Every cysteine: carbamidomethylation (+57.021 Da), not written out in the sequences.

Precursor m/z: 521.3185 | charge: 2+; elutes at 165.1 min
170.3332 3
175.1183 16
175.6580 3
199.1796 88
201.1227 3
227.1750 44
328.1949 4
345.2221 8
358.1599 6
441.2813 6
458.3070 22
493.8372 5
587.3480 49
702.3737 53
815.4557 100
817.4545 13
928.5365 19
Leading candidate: LLLDEIGLR - 99%
PTMs: none; Chemical formula: C47H84N12O14; Matched intensity: 94%; Bond coverage: 7 of 8; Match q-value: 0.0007
Labelled peaks: 815.4557 is y7, 199.1796 is a2, 702.3737 is y6, 587.3480 is y5, 227.1750 is b2, 458.3070 is y4, 928.5365 is y8, 175.1183 is y1, 345.2221 is y3, 358.1599 is LDE internal, 441.2813 is y4-NH3, 328.1949 is y3-NH3

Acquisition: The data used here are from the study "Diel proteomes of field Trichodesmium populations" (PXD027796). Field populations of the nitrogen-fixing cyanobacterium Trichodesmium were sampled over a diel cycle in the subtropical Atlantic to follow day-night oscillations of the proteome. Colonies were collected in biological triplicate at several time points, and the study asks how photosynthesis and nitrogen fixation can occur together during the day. Sample details: organism: Trichodesmium; material: colonies of mixed morphology; setting: open ocean surface, subtropical Atlantic; extract: SDS protein extract, tryptic digest. Peptides were produced with trypsin as the protease. Instrument used: Q Exactive HF.